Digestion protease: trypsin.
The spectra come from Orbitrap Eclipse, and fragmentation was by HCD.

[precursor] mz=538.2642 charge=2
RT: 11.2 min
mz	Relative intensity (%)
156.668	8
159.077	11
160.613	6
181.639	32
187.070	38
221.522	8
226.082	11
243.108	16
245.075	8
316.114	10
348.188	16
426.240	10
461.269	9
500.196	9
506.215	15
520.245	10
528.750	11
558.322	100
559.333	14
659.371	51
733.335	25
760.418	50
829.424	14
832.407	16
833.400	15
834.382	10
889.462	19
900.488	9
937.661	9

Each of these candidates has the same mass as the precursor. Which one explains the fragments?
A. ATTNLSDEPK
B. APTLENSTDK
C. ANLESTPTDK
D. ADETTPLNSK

Choice D (ADETTPLNSK).

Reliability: confident
Fragment annotation:
* 159.08 = a(2)
* 187.07 = b(2)
* 245.08 = internal-DE
* 316.11 = b(3)
* 348.19 = y(3)
* 461.27 = y(4)
* 500.20 = b(5)-H2O
* 558.32 = y(5)
* 659.37 = y(6)
* 760.42 = y(7)
* 889.46 = y(8)